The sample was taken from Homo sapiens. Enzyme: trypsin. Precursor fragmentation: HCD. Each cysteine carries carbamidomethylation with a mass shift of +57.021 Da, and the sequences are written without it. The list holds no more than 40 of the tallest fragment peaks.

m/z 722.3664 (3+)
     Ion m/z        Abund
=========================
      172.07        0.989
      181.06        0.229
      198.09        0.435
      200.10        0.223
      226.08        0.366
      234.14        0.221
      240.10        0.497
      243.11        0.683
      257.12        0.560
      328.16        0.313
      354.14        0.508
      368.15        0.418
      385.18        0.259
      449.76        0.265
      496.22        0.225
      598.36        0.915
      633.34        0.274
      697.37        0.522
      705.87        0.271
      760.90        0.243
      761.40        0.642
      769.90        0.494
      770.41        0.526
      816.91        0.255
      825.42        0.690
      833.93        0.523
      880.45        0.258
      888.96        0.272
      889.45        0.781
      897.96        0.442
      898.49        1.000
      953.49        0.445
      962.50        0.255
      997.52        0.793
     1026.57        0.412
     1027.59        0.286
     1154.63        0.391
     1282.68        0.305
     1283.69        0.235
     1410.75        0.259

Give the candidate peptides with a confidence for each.
[Carbamyl]-QAQQQQQQQQGSRPPGLSK
Assignment confidence: confident, 99%

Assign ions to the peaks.
y(2) +SK at 234.14, y(6) at 598.36, y(9)++ +GSR at 449.76, y(10) +Q at 1026.57, y(11) +Q at 1154.63, y(12) +Q at 1282.68, y(13) +Q at 1410.75, y(13)++ at 705.87, y(14)++ +Q at 769.90, y(15)++ +Q at 833.93, y(16)++ +Q at 897.96, y(18)++ +AQ at 997.52, b(1) +[Carbamyl]-Q at 172.07, b(2) +A at 243.11, y(12)-NH3++ at 633.34, y(13)-NH3++ at 697.37, y(14)-H2O++ at 760.90, y(14)-NH3++ at 761.40, y(15)-NH3++ at 825.42, y(16)-H2O++ at 888.96, y(16)-NH3++ at 889.45, b(2)-NH3 at 226.08, b(3)-NH3 at 354.14, internal AQ at 200.10, internal QQ at 257.12, internal AQQ at 328.16, internal QQQ at 385.18, y(14)++ isotope at 770.41

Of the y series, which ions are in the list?
y2, y6, y9, y10, y11, y12, y13, y14, y15, y16 and y18.

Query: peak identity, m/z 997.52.
m/z 997.52 is assigned as y(18)++, that is, the last 18 residues (AQQQQQQQQGSRPPGLSK), charge 2+.